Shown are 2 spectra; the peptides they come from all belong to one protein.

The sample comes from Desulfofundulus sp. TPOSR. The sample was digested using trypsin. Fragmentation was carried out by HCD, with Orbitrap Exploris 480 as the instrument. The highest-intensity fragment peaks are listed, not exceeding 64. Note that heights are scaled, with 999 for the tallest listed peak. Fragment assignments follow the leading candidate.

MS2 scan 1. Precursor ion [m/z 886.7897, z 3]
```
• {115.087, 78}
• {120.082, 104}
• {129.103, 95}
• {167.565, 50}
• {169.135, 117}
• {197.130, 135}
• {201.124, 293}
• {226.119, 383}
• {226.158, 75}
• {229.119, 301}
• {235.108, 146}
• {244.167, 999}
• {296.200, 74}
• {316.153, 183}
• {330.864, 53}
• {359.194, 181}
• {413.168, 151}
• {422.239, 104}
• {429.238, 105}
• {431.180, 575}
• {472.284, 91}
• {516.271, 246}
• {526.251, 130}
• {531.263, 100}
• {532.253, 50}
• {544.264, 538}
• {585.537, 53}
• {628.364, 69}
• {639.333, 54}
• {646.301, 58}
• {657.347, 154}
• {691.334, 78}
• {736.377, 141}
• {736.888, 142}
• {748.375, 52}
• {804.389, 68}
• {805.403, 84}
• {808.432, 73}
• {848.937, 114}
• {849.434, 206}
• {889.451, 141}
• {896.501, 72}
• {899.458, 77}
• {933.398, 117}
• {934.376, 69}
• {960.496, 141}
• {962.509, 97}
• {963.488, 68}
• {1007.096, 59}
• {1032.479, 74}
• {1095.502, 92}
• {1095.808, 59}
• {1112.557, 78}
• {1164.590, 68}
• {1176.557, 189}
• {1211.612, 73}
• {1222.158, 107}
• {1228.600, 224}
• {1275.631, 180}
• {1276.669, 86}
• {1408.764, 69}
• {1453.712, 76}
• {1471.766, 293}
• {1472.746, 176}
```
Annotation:
244.17 y2 +PK
359.19 y3 +D
472.28 y4 +L
628.36 y6 +GV
889.45 y8 +NM[+15.9949]
960.50 y9 +A
1176.56 y11 +SE
1275.63 y12 +V
1471.77 y14 +PV
736.38 y14^2
848.94 y16^2 +PQ
899.46 y17^2 +T
229.12 b2 +DL
316.15 b3 +S
431.18 b4 +D
544.26 b5 +I
657.35 b6 +I
129.10 y1-H2O
226.16 y2-H2O
1112.56 y11-CH4SO
413.17 b4-H2O
526.25 b5-H2O
639.33 b6-H2O
201.12 a2
516.27 a5
169.14 int(PV-CO)
197.13 int(PV)
226.12 int(PQ)
296.20 int(PVV)
422.24 int(PQPV)
429.24 int(LSDI)
120.08 F immonium
849.43 y16^2 M+1
First choice: DLSDIIFGTPQPVVSEANM[+15.9949]GVLDPK (confidence 99%)

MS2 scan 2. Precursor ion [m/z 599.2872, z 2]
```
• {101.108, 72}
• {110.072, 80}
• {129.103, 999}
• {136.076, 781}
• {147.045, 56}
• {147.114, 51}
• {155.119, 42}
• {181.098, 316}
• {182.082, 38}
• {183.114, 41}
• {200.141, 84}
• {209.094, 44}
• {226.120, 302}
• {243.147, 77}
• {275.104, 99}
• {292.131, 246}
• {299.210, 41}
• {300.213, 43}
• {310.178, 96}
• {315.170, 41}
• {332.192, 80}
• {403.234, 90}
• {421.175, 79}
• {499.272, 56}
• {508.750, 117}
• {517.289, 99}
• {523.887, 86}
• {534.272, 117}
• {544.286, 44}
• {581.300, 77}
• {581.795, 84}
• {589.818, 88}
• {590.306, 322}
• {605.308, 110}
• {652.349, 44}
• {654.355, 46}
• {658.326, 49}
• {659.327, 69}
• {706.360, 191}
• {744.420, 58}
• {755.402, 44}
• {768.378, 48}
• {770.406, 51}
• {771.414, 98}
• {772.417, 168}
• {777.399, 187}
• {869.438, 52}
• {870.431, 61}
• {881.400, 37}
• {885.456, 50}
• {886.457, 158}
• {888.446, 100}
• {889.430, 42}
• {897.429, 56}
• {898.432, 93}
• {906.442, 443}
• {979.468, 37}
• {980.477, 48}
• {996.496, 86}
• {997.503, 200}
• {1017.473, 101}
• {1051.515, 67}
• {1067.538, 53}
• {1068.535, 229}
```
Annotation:
147.11 y1 +K
332.19 y3 +NA
403.23 y4 +A
534.27 y5 +M
605.31 y6 +A
706.36 y7 +T
777.40 y8 +A
906.44 y9 +E
292.13 b2 +YQ
421.18 b3 +E
129.10 y1-H2O
200.14 y2-H2O
315.17 y3-NH3
1017.47 y10-NH3
508.75 y10-H2O^2
275.10 b2-NH3
101.11 K immonium
136.08 Y immonium
First choice: YQEATAMANAK (confidence 99%)

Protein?
Carbon monoxide dehydrogenase (SAMN02745219_00981, A0A1M6DNC7, Desulfofundulus thermosubterraneus).

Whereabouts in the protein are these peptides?
DLSDIIFGTPQPVVSEANMGVLDPK (251-275), YQEATAMANAK (389-399).

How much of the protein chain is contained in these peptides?
Covered residues: 36/673 (5%).